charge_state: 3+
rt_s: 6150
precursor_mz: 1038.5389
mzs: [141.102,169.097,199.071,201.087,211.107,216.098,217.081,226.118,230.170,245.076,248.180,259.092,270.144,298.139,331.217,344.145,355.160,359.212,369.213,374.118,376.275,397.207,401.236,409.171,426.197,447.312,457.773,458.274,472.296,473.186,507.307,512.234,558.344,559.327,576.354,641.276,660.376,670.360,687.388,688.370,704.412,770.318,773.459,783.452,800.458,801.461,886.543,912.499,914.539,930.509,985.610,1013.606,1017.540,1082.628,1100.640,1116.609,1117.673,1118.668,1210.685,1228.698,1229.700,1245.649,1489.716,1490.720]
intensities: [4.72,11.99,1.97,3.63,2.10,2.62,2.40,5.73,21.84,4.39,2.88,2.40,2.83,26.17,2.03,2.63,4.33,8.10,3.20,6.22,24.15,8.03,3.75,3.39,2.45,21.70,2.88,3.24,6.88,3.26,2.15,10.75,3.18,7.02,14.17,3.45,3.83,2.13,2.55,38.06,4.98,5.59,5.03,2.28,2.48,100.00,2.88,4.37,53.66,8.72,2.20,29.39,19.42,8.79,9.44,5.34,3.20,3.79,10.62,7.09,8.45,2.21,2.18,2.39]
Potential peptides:
  (tmt)-ELSELLVSQPAEVDEEVSEPQEAK(tmt) 99%
Chemical formula: C129[13C]8H223N29[15N]2O50
Calculated monoisotopic mass: 3112.6069 Da
Bonds covered: 19 of 23
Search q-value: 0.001
Neutral mass: 3112.595 Da
Fragment assignments: 376.275 y1; 447.312 y2; 576.354 y3; 704.412 y4; 401.236 y5²⁺; 930.509 y6; 1017.540 y7; 1116.609 y8; 1245.649 y9; 1489.716 y11; 359.212 b1; 472.296 b2; 559.327 b3; 688.370 b4; 801.461 b5; 914.539 b6; 1013.606 b7; 1100.640 b8; 1228.698 b9; 558.344 y3-H2O; 687.388 y4-NH3; 912.499 y6-H2O; 670.360 b4-H2O; 1082.628 b8-H2O; 1210.685 b9-H2O; 331.217 a1; 660.376 a4; 773.459 a5; 886.543 a6; 985.610 a7; 141.102 int PA-CO; 169.097 int PA; 199.071 int SE-H2O; 201.087 int AE; 216.098 int SQ; 217.081 int SE; 226.118 int QP; 245.076 int DE; 259.092 int EE; 298.139 int PAE; 344.145 int EVD; 355.160 int EPQ; 374.118 int DEE; 397.207 int PAEV; 426.197 int QPAE; 473.186 int EVDE; 512.234 int PAEVD; 641.276 int PAEVDE; 230.170 tag ion; 1229.700 b9 iso1; 1490.720 y11 iso1

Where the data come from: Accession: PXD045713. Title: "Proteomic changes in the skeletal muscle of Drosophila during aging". The sample comes from Drosophila melanogaster. The sample: run type: fraction series; strain: w1118; material: thorax (skeletal muscle), male; mixed conditions: age 1 week and 8 weeks; fraction: 7. Enzyme: trypsin. Precursors were fragmented using HCD; instrument: Orbitrap Fusion.